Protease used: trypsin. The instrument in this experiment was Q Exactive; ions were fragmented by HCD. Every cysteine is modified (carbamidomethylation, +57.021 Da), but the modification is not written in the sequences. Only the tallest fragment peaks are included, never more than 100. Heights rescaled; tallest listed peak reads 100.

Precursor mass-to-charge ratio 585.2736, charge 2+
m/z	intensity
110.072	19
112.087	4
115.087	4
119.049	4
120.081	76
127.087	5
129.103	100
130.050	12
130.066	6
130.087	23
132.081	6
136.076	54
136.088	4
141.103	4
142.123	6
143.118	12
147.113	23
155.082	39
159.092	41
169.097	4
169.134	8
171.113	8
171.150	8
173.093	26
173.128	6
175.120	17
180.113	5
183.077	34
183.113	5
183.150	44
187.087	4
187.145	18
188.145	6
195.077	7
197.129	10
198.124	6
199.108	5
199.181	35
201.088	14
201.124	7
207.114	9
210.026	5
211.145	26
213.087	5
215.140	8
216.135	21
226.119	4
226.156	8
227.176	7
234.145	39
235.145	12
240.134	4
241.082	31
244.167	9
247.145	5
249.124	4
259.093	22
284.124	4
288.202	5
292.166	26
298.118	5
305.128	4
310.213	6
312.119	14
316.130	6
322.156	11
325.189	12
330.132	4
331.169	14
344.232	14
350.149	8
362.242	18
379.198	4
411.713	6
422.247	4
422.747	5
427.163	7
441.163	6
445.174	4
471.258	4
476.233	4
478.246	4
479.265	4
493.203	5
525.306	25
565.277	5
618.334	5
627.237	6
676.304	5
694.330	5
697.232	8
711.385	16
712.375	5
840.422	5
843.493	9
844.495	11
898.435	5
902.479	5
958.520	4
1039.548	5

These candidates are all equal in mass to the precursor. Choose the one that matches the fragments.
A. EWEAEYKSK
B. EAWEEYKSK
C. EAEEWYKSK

C, which is EAEEWYKSK. b and y ions that find a matching peak: 6 for A, 5 for B and 8 for C.

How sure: confident, 99%
Fragment annotation: 129.103 [y1-H2O], 130.087 [y1-NH3], 136.076 [imm Y], 147.113 [y1], 159.092 [imm W], 173.093 [a2], 183.077 [b2-H2O], 201.088 [b2], 216.135 [y2-H2O], 234.145 [y2], 312.119 [b3-H2O], 330.132 [b3], 344.232 [y3-H2O], 362.242 [y3], 379.198 [int(YKS)], 411.713 [y6-H2O 2+], 427.163 [int(EEW-H2O)], 441.163 [b4-H2O], 445.174 [int(EEW)], 476.233 [y7-H2O 2+], 478.246 [int(WYK)], 525.306 [y4], 565.277 [int(WYKS)], 627.237 [b5-H2O], 711.385 [y5], 840.422 [y6]